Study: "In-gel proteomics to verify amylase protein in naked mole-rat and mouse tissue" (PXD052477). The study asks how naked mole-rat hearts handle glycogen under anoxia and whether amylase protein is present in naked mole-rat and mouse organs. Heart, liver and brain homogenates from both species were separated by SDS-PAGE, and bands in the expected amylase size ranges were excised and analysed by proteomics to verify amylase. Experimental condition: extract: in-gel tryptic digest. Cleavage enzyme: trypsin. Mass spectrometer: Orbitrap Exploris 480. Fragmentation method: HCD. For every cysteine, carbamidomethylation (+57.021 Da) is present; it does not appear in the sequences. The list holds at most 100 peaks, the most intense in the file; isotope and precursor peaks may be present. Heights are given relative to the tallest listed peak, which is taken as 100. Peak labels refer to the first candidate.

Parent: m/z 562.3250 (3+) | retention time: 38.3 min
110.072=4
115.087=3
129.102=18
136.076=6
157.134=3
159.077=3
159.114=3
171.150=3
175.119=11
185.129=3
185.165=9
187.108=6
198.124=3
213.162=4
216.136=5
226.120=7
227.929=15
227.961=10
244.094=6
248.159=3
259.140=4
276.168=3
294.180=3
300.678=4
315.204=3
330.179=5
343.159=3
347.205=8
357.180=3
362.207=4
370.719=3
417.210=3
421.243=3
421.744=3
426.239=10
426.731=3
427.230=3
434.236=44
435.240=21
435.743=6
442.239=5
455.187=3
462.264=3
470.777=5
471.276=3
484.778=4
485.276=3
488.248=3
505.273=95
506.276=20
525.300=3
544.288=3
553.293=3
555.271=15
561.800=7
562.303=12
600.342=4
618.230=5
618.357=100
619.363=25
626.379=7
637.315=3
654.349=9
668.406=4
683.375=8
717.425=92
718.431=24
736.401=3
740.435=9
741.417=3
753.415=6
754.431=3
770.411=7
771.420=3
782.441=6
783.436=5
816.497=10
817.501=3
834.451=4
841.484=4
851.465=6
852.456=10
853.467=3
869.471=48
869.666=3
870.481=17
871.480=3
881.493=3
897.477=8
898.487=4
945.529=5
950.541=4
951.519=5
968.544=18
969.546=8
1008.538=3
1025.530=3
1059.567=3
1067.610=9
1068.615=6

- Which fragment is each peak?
  175.119 (y1), 276.168 (y2), 347.205 (y3), 434.236 (y4), 505.273 (y5), 618.357 (y6), 717.425 (y7), 816.497 (y8), 945.529 (y9), 1059.567 (y10), 187.108 (b2), 315.204 (b3), 626.379 (b6), 740.435 (b7), 370.719 (b7++), 869.471 (b8), 968.544 (b9), 484.778 (b9++), 1067.610 (b10), 259.140 (y2-NH3), 330.179 (y3-NH3), 417.210 (y4-NH3), 488.248 (y5-NH3), 600.342 (y6-H2O), 300.678 (y6-H2O++), 741.417 (y14-NH3++), 362.207 (b7-NH3++), 851.465 (b8-H2O), 852.456 (b8-NH3), 426.239 (b8-H2O++), 426.731 (b8-NH3++), 950.541 (b9-H2O), 951.519 (b9-NH3), 525.300 (b10-H2O++), 159.114 (a2), 841.484 (a8), 157.134 (IA-CO internal), 159.077 (AS internal), 185.129 (IA internal), 185.165 (VI-CO internal), 198.124 (SK-H2O internal), 213.162 (VI internal), 216.136 (SK internal), 244.094 (NE internal), 343.159 (NEV internal), 357.180 (LNE internal), 654.349 (PTLNEV internal), 427.230 (b8-NH3++ 13C), 435.240 (y4 13C), 485.276 (b9++ 13C), 506.276 (y5 13C), 619.363 (y6 13C), 718.431 (y7 13C), 817.501 (y8 13C), 870.481 (b8 13C), 871.480 (b8 13C2), 969.546 (b9 13C), 1068.615 (b10 13C)

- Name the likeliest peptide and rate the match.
  VSKPTLNEVVIASATR
Posterior probability: 99%

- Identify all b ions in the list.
  b2, b3, b6, b7, b8, b9 and b10.